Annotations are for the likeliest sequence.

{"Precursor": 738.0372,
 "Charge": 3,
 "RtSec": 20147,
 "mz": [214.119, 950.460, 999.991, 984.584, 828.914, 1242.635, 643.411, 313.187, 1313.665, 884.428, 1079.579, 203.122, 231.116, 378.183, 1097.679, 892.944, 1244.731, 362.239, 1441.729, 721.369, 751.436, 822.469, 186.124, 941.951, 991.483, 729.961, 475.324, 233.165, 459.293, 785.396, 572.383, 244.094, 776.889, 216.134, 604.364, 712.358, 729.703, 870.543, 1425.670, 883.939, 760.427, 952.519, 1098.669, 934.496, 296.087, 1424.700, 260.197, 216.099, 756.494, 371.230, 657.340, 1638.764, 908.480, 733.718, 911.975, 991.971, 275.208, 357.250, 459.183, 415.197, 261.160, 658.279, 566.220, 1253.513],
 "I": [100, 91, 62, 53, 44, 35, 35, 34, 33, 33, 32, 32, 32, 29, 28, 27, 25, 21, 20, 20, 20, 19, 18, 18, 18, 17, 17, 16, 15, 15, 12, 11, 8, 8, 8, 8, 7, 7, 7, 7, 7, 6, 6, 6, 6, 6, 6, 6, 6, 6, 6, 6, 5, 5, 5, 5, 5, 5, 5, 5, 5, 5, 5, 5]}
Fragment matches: 275.208: y2; 362.239: y3; 475.324: y4; 604.364: y5; 751.436: y6; 822.469: y7; 1079.579: y9; 1242.635: y10; 1313.665: y11; 657.340: y11++; 1441.729: y12; 721.369: y12++; 785.396: y13++; 828.914: y14++; 892.944: y15++; 950.460: y16++; 999.991: y17++; 214.119: b2; 313.187: b3; 934.496: y8-NH3; 1424.700: y12-NH3; 712.358: y12-H2O++; 776.889: y13-NH3++; 883.939: y15-H2O++; 884.428: y15-NH3++; 941.951: y16-NH3++; 991.483: y17-NH3++; 186.124: a2; 216.099: internal QS; 216.134: internal SK; 244.094: internal DQ; 415.197: internal SQQA; 459.183: internal DQSQ
Sequence: [Carbamyl]-GIVDQSQQAYQEAFEISKK
Posterior probability: 99%
Other candidates: none
Modified residues: carbamylation on the N-terminus
Formula: C96H150N26O34
Monoisotopic mass: 2211.0808 Da
From protein: 14-3-3 protein zeta/delta (YWHAZ, P63104)
Organism: Homo sapiens
Residues whose order the peaks leave open: G1-I2, Q11-E12

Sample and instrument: In terms of species, the sample is from Homo sapiens. A methods benchmark asking whether a fast online 2D SCX-RP UHPLC-MS/MS workflow can match or beat long-gradient 1D RP UHPLC-MS/MS for proteome coverage, given total analysis time and sample amount. A human cell lysate digest was analysed by 1D runs with gradients from 45 to 600 min in triplicate, and by 2D runs with short or long gradients over SCX salt-step fractions. Sample details: material: cell lysate tryptic digest; method: 1D RP UHPLC-MS/MS, 600 min gradient. Protein cleavage by trypsin. Fragmentation = HCD.